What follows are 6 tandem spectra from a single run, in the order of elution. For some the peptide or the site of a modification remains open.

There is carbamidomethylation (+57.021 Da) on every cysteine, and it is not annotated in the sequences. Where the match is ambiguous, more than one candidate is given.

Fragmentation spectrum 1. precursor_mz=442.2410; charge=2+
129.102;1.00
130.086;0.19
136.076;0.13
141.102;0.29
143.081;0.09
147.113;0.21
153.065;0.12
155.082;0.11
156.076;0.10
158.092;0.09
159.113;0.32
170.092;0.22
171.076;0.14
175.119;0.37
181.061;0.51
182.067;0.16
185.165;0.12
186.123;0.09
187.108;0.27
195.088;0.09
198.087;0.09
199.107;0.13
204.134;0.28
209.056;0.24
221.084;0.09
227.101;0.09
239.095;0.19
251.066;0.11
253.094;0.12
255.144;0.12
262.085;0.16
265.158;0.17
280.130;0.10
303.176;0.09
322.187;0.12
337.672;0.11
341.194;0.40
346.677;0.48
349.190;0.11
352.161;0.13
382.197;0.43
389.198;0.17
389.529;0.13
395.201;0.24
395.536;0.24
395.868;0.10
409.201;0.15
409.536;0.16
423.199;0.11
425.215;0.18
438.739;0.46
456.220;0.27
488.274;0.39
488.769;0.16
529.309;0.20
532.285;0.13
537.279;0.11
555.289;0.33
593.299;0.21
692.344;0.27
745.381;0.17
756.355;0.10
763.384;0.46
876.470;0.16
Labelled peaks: none made
Best candidate: unidentified

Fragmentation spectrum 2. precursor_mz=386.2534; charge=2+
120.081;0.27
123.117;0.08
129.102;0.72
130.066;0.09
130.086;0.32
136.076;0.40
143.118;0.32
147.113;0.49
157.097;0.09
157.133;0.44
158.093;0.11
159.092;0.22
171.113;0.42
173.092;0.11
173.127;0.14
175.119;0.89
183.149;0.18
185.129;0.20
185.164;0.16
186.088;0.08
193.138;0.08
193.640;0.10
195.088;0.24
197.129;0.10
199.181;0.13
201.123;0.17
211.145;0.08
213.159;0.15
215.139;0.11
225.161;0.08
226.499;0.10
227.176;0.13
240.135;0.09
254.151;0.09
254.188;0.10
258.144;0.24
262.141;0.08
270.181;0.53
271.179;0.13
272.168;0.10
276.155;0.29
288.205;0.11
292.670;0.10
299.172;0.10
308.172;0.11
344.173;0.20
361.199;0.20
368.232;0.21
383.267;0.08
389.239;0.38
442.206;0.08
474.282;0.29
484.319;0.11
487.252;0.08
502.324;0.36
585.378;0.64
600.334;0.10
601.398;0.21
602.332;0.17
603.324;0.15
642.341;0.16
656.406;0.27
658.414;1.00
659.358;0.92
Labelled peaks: 147.113: y1 +K | 276.155: y2 +E | 389.239: y3 +L | 502.324: y4 +L | 601.398: y5 +V | 658.414: y6 +G | 171.113: b2 +LG | 270.181: b3 +V | 383.267: b4 +L | 129.102: y1-H2O | 130.086: y1-NH3 | 258.144: y2-H2O | 143.118: a2
Best candidate: LGVLLEK, probable, 95%
Backbone bonds with an ion: 6 of 6
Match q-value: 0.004
Stretches of unproven order: none

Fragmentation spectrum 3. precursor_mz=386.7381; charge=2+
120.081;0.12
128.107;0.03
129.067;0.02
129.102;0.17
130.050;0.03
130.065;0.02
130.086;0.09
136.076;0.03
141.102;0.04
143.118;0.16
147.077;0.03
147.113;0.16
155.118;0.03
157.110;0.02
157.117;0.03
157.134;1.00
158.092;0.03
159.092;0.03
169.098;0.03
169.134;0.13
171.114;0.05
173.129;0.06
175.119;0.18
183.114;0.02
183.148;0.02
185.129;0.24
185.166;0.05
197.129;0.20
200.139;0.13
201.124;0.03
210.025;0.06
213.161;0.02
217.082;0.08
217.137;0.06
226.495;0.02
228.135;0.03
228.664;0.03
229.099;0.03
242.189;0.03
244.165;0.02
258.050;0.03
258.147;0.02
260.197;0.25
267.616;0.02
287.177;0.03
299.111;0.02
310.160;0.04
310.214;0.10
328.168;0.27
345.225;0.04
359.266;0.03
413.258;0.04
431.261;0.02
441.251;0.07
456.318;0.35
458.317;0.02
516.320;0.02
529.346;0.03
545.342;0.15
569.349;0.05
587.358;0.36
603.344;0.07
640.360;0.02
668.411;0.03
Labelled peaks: none made
Best candidate: unknown

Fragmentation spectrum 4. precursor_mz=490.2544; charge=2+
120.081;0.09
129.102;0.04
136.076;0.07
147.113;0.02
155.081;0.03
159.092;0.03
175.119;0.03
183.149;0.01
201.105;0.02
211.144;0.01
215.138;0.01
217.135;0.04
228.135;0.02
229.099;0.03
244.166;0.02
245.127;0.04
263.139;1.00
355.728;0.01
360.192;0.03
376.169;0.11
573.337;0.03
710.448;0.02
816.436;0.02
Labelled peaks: 175.119: y1 +R | 573.337: y5 | 816.436: y7 +GW | 136.076: Y immonium | 159.092: W immonium
Best candidate: YGWSTLPR, likely, 70%; alternatively other, unlikely, 30%

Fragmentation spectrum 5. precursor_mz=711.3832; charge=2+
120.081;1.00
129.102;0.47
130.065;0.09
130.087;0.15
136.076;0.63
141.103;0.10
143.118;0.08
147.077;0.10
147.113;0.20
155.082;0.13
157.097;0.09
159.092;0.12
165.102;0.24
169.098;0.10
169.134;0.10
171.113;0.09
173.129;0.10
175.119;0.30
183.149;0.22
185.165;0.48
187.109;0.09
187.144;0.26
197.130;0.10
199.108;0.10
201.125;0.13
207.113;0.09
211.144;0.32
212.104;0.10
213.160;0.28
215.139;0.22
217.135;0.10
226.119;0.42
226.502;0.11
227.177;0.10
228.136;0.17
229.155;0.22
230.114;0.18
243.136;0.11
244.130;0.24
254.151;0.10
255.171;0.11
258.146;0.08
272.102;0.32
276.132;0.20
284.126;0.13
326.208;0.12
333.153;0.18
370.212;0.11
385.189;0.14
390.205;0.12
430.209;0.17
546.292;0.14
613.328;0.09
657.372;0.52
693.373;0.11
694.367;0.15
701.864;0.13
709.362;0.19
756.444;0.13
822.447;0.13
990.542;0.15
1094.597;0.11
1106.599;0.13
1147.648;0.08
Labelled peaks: 147.113: y1 +K | 657.372: y6 | 756.444: y7 +V | 990.542: y9 +AY | 276.132: b2 +FQ | 333.153: b3 +G | 129.102: y1-H2O | 130.087: y1-NH3 | 370.212: y7-NH3 2+ | 228.136: int GVA | 254.151: int VPG | 120.081: F immonium | 136.076: Y immonium | 159.092: W immonium
Best candidate: FQGVAYVPGLGWK, probable, 90%
Backbone bonds with an ion: 6 of 12
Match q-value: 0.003
Stretches of unproven order: F1-Q2, A5-Y6, P8-W12

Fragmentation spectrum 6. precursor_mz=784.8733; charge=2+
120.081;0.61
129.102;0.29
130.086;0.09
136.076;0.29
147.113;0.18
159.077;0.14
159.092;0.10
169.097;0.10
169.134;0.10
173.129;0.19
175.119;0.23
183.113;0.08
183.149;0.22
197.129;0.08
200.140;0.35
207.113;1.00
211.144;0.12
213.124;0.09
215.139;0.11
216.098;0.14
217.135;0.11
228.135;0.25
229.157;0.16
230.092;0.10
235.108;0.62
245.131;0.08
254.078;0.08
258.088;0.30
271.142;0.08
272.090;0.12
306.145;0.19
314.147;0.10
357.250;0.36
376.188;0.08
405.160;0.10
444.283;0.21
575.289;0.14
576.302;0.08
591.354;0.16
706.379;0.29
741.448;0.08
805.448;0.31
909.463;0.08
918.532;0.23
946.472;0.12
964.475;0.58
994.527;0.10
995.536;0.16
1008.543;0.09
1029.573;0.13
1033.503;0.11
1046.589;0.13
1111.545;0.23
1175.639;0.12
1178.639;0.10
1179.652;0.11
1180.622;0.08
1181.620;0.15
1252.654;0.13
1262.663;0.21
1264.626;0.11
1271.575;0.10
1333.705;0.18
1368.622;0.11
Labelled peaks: 175.119: y1 +R | 964.475: y8 | 1111.545: y9 +F | 1271.575: y10 +C | 1368.622: y11 +P | 946.472: y8-H2O | 183.113: b2-H2O | 173.129: a2 | 120.081: F immonium
Best candidate: SLPCFPEFDTSLR, probable, 85%; alternatively other, unlikely, 15%
Backbone bonds with an ion: 5 of 12
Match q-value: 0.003
Stretches of unproven order: S1-L2, P6-L12

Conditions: Material from Sporothrix sp. was analysed. The proteins were cleaved with trypsin. Instrument used: Orbitrap Exploris 480. Fragmentation used: HCD.